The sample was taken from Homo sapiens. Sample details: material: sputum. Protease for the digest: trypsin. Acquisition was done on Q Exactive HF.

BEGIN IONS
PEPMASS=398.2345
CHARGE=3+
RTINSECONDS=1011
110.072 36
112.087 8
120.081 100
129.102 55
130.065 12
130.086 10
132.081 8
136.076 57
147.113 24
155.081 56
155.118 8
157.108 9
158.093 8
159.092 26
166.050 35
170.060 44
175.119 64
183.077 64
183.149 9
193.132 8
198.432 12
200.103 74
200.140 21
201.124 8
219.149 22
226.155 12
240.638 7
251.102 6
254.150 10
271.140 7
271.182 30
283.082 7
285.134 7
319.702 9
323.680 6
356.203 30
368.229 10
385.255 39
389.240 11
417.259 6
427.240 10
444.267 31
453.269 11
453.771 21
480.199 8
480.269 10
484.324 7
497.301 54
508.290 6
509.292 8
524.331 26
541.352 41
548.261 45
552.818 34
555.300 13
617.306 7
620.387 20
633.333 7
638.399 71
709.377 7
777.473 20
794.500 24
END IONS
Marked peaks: y1 +R at 175.119 | y3 +PL at 385.255 | y3^2 at 193.132 | y4 +V at 484.324 | y6 +PG at 638.399 | y6^2 at 319.702 | b3 +RAQ at 356.203 | b4 +A at 427.240 | b5 +Q at 555.300 | b7 +PG at 709.377 | y1-H2O at 157.108 | y1-NH3 at 158.093 | y3-NH3 at 368.229 | int(PGV) at 254.150 | int(AQA) at 271.140 | imm. R-NH3 at 112.087
Hits: {"RAQAQPGVPLR": "very strong, 99%"}
Modifications: none | Chemical formula: C51H89N19O14 | Monoisotopic mass: 1191.6836 Da | Precursor mass error: -1.6 ppm | Matched intensity: 21% | From protein: Mucin-5B (MUC5B, Q9HC84) | Observed mass: 1191.682 Da | Specificity: one end was not made by the enzyme